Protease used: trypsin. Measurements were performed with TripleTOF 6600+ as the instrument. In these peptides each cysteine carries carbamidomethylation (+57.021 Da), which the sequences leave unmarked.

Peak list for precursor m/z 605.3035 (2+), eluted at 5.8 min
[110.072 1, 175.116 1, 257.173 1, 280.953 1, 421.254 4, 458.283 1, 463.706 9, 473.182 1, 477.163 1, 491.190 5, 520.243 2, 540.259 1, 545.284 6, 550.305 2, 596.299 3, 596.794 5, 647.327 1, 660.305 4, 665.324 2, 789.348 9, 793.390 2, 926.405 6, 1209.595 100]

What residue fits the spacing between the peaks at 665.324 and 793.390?
The observed gap, 128.066, agrees with the residue mass of glutamine (Q), 128.059.

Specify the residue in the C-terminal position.
R = arginine.

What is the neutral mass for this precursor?
In daltons, 1208.592, from (m/z − 1.00728) × 2.

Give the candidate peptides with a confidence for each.
* LGIHEDQQNR, 99%

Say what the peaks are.
1209.595 (precursor), 463.706 (y7++), 789.348 (y6), 926.405 (y7), 596.794 (precursor-NH3++), 421.254 (b4), 660.305 (y5), 596.299 (precursor-H2O++), 520.243 (y8++), 665.324 (b6), 793.390 (b7), 110.072 (Imm-H), 175.116 (y1)

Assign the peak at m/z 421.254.
Peak m/z 421.254 -> b4: the first 4 residues (LGIH), charge 1+.

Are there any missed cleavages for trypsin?
None.

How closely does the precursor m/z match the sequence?
Error +2.2 ppm vs. calculated m/z 605.3022.